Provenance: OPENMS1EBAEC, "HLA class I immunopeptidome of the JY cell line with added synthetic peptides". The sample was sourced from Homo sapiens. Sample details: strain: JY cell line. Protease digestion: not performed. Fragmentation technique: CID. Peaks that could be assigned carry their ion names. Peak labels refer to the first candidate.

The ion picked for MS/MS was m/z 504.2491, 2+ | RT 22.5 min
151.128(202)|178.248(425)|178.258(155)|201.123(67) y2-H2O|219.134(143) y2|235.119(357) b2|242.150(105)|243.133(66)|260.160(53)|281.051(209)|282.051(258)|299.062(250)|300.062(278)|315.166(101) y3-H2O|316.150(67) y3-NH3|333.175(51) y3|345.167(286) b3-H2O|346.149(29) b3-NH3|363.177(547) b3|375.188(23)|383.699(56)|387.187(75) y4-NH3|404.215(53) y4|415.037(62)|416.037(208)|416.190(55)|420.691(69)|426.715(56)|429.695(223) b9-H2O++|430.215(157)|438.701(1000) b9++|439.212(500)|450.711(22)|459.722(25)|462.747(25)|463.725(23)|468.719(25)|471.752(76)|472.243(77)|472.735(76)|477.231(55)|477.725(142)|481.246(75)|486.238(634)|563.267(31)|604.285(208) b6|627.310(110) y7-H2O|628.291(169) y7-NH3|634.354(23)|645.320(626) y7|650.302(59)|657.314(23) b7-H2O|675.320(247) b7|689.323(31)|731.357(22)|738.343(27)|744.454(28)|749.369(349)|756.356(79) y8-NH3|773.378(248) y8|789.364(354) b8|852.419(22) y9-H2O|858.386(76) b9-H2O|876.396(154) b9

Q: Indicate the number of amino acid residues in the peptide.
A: It contains 10 residues.

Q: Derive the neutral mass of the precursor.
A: 1006.484 Da [(m/z − 1.00728) × 2].

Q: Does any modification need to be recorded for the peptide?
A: No reportable modification.

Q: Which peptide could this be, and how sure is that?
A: HPQPGSANSL
Chance of being right: 99%

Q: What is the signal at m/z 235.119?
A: m/z 235.119 is identified as b2, representing the first 2 residues (HP), charge 1+.

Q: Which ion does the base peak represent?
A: At m/z 438.701: b9++, corresponding to the first 9 residues (HPQPGSANS), charge 2+.

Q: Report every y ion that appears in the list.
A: y2, y3, y4, y7 and y8.